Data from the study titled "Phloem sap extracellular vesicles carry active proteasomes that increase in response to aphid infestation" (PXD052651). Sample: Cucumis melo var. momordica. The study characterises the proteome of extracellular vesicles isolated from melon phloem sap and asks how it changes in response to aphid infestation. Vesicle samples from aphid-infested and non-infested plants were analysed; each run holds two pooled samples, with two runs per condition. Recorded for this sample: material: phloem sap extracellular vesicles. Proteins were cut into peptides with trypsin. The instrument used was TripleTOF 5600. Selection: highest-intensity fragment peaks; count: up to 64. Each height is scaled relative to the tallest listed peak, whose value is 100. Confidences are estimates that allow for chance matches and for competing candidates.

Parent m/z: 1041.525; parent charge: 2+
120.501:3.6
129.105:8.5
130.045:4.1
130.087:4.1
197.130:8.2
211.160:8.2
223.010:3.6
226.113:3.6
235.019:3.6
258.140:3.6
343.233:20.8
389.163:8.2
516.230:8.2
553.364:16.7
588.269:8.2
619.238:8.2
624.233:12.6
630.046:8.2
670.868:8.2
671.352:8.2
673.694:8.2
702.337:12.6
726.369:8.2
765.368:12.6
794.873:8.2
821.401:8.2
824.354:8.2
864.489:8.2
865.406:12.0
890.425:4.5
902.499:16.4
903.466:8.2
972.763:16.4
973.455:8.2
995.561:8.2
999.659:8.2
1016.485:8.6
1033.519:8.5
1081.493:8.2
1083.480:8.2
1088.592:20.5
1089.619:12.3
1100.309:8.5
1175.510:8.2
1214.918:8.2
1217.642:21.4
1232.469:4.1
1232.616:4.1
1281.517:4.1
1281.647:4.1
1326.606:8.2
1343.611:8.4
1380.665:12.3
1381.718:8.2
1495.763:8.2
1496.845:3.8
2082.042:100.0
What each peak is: y3 at 343.233; y5 at 553.364; y8 at 902.499; y10 at 1088.592; y11 at 1217.642; b7 at 702.337; b8 at 865.406; b10 at 1081.493; b12 at 1343.611; y1-NH3 at 130.087; b12-NH3 at 1326.606; p at 2082.042; int. SEAT at 389.163
Suggested sequence: AKSEATNYESVYGEPIPVK 90%
Modifications: none | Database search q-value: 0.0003